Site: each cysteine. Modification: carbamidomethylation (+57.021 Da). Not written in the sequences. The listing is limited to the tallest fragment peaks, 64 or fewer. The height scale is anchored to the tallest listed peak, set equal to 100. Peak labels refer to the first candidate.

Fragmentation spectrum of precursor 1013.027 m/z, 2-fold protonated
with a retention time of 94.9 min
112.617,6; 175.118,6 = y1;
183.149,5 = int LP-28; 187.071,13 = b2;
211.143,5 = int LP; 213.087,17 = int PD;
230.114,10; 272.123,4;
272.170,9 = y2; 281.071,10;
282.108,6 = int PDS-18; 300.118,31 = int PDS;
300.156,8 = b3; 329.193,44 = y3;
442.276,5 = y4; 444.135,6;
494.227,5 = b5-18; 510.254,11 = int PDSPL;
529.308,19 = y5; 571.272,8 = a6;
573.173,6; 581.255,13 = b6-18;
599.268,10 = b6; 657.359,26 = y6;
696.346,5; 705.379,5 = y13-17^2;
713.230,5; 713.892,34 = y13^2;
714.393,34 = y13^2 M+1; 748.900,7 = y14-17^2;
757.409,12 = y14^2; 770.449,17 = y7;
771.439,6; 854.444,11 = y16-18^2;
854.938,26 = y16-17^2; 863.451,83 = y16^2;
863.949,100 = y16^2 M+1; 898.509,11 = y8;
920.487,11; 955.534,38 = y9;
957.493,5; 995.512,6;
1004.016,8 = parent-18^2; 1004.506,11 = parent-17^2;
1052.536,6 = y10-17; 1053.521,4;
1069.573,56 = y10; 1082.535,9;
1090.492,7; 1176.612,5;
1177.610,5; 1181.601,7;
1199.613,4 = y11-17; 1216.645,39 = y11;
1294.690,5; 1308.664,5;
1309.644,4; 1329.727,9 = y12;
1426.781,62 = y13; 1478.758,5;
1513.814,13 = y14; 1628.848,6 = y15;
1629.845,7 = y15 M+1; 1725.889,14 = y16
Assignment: EGLPDSPLFNGQIQSIGPR, probability 99%
Mods: none
Molecular formula: C89H141N25O29
Calculated mass: 2024.0327 Da
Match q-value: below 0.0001
Residues whose order the peaks leave open: E1-G2

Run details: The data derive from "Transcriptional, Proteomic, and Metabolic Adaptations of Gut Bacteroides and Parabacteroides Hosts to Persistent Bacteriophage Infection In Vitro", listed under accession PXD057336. The sample was digested using trypsin. Mass spectrometer Orbitrap Exploris 480, fragmentation HCD.